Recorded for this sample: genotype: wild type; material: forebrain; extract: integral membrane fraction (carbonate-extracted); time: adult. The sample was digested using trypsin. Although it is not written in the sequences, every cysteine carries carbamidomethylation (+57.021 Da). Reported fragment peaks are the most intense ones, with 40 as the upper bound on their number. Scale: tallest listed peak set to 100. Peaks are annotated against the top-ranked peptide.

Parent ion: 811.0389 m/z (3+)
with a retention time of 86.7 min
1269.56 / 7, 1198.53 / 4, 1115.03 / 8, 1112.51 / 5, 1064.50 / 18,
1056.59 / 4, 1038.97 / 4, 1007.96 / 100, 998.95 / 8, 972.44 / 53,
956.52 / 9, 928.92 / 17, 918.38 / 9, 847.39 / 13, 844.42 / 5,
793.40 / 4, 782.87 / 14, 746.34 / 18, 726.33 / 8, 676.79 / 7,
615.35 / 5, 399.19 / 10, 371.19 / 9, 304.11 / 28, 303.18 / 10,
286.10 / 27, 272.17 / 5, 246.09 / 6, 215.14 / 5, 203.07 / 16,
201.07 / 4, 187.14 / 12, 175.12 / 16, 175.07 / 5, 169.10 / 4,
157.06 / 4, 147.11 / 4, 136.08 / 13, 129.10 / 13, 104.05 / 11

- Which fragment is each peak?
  [(1007.96, "y17²⁺"), (972.44, "y16²⁺"), (304.11, "b3"), (286.10, "b3-H2O"), (1064.50, "y18²⁺"), (746.34, "y6"), (928.92, "y15²⁺"), (203.07, "b2"), (175.12, "y1"), (782.87, "y13²⁺"), (847.39, "y14²⁺"), (136.08, "imm Y"), (187.14, "internal TI-CO"), (303.18, "y2"), (399.19, "b4-H2O"), (918.38, "y8"), (1115.03, "y19²⁺"), (998.95, "y17-H2O²⁺"), (726.33, "y12²⁺"), (676.79, "y11²⁺"), (175.07, "a2"), (215.14, "internal TI")]

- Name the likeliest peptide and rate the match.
  SDTIASYELVYRDGDQGEEQR (confidence 99%)

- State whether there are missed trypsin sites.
  Yes; the enzyme missed 1, after R12.

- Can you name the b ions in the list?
  b2 and b3.